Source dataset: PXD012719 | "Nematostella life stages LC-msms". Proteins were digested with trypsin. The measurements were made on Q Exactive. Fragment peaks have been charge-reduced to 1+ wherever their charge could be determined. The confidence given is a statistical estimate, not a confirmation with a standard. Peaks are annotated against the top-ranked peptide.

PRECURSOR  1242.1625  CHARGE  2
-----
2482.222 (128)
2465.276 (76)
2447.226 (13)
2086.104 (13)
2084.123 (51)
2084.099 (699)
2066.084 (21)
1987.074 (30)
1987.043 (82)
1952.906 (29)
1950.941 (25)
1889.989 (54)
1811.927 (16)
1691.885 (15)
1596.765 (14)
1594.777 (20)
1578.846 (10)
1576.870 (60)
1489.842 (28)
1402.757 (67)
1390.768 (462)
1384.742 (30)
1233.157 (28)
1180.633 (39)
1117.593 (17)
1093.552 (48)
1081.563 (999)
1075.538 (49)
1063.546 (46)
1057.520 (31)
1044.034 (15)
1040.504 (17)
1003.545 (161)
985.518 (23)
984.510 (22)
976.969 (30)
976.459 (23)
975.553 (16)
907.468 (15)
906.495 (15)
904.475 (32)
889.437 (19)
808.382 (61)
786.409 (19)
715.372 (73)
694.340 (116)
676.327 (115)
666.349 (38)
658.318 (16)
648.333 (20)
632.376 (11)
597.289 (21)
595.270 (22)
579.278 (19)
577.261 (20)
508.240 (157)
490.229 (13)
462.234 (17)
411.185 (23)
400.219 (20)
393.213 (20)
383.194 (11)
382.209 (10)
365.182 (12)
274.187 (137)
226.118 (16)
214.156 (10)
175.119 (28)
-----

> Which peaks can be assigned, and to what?
y1 +R at 175.119; y2 +V at 274.187; y7 at 715.372; y8 +A at 786.409; y10 +PT at 984.510; y11 +P at 1081.563; y12 +V at 1180.633; y14 +PL at 1390.768; y15 +V at 1489.842; y16 +S at 1576.870; y17 +D at 1691.885; y19 +PT at 1889.989; y20 +P at 1987.043; y21 +P at 2084.099; b4 at 400.219; b11 at 1093.552; b14 +PLV at 1402.757; y11-H2O at 1063.546; y20-NH3²⁺ at 985.518; y21-H2O at 2066.084; b4-H2O at 382.209; b4-NH3 at 383.194; b9-H2O at 889.437; b11-H2O at 1075.538; b14-H2O at 1384.742; b16-H2O at 1578.846; a2 at 214.156; parent-H2O²⁺ at 1233.157; int(TPPP) at 393.213; int(PPTD) at 411.185; int(PPPTD) at 508.240; int(PPPTDS) at 595.270; int(PPTDSV) at 597.289

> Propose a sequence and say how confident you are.
QLGTPPPTDSVPLVPPTAPSAADVR - 99%